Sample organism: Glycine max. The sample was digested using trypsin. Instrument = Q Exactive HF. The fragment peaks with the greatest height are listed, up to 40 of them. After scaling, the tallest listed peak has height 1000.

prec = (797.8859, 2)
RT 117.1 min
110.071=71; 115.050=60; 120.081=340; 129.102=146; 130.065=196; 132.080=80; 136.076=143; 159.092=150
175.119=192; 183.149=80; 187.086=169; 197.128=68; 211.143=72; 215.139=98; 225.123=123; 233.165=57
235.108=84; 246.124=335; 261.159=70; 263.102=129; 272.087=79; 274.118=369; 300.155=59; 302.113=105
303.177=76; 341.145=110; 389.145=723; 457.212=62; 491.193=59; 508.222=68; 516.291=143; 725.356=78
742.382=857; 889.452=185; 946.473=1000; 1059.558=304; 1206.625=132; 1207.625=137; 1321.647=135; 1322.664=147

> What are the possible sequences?
SWDFLGFPENVQR (confidence 0.99)

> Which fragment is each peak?
120.081 (imm. F) | 159.092 (imm. W) | 175.119 (y1) | 233.165 (int FL-CO) | 235.108 (int DF-CO) | 246.124 (a2) | 261.159 (int FL) | 263.102 (int DF) | 274.118 (b2) | 302.113 (int WD) | 303.177 (y2) | 341.145 (int PEN) | 389.145 (b3) | 516.291 (y4) | 725.356 (y6-NH3) | 742.382 (y6) | 889.452 (y7) | 946.473 (y8) | 1059.558 (y9) | 1206.625 (y10) | 1207.625 (y10 M+1) | 1321.647 (y11)

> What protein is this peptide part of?
Cucumisin (LOC100793805, K7M592), residues 110 to 122 (not unique: other genes encoding it, 1).

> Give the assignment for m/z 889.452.
m/z: 889.452 | Ion: y7 | Description: the last 7 residues (FPENVQR), charge 1+

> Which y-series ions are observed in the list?
y1, y2, y4, y6, y7, y8, y9, y10 and y11.

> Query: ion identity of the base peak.
The annotation at m/z 946.473 is y8, which stands for the last 8 residues (GFPENVQR), charge 1+.